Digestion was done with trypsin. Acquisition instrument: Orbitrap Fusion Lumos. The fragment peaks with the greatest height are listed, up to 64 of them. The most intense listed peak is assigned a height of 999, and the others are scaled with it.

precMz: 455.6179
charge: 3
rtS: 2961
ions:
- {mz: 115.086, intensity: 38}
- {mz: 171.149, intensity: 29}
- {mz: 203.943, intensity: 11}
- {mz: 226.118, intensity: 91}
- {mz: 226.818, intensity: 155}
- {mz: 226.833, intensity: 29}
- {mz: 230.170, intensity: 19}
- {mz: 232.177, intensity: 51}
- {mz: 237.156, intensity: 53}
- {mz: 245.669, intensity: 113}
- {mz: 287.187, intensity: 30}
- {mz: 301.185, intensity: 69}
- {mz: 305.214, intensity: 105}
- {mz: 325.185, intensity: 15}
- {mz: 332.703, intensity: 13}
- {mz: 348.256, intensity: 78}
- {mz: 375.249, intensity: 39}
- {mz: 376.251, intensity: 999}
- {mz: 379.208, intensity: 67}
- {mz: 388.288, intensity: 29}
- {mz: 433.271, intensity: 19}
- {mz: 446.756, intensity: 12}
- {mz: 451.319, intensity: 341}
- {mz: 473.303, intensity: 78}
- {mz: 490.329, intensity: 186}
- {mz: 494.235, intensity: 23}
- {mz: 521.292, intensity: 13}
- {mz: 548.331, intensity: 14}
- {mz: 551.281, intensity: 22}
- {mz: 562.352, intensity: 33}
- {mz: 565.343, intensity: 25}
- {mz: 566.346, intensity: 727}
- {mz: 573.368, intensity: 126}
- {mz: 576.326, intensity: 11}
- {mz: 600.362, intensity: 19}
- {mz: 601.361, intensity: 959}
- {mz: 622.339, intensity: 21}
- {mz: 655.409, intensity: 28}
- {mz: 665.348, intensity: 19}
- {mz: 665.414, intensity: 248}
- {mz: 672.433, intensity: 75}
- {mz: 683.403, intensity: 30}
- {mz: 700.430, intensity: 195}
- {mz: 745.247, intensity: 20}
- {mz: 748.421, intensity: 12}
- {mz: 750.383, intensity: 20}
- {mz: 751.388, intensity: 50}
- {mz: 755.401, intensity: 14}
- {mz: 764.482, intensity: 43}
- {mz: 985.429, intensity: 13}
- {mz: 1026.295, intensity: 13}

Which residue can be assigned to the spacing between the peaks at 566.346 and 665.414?
The step is 99.068; valine (V) has residue mass 99.068 and matches it.

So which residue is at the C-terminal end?
Residue: lysine (K).

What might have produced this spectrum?
[+304.2071]-APQVVDK[+304.2071] (99%)

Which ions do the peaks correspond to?
376.251 is b1, 601.361 is b3, 566.346 is y2, 451.319 is y1, 665.414 is y3, 700.430 is b4, 573.368 is a3, 305.214 is intact tag, 226.118 is PQ internal, 348.256 is a1, 473.303 is b2, 672.433 is a4, 764.482 is y4, 683.403 is b4-17, 325.185 is PQV internal, 548.331 is y2-18

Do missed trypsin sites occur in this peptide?
No.